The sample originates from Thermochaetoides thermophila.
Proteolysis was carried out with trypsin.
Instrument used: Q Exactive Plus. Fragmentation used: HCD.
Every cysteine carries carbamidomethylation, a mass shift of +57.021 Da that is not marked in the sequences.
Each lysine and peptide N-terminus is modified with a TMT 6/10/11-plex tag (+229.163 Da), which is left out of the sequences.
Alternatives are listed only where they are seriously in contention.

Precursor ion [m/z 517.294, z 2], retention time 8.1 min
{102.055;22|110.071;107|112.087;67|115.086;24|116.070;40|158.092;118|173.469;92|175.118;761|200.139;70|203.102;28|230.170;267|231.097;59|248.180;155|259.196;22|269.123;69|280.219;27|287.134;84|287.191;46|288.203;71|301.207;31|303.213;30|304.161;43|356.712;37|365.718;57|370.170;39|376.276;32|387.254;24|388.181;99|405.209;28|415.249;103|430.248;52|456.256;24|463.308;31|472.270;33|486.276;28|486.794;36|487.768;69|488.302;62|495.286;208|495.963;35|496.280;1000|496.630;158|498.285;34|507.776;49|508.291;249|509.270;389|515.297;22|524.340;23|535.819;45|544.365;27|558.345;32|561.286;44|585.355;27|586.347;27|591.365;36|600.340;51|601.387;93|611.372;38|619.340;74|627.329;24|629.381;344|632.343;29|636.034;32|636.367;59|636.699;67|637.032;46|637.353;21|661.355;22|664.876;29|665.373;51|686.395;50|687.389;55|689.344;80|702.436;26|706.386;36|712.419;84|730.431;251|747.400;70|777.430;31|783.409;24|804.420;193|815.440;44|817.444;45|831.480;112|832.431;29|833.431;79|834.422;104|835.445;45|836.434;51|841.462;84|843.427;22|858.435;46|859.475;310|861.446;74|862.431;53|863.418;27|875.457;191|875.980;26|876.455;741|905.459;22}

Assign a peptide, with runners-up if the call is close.
1. GQTITER: confident, 98%

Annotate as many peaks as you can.
175.118 (y(1)), 304.161 (y(2)), 405.209 (y(3)), 619.340 (y(5)), 747.400 (y(6)), 287.191 (b(1)), 415.249 (b(2)), 629.381 (b(4)), 730.431 (b(5)), 859.475 (b(6)), 158.092 (y(1)-NH3), 287.134 (y(2)-NH3), 388.181 (y(3)-NH3), 498.285 (b(3)-H2O), 611.372 (b(4)-H2O), 712.419 (b(5)-H2O), 841.462 (b(6)-H2O), 259.196 (a(1)), 387.254 (a(2)), 488.302 (a(3)), 601.387 (a(4)), 702.436 (a(5)), 831.480 (a(6)), 508.291 (prec-H2O(2+)), 102.055 (immonium E), 112.087 (immonium R-NH3), 230.170 (intact tag)

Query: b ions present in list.
b1, b2, b4, b5 and b6.

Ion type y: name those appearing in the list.
y1, y2, y3, y5 and y6.

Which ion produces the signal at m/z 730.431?
The peak at m/z 730.431 is assigned to b(5), which represents the first 5 residues (GQTIT), charge 1+.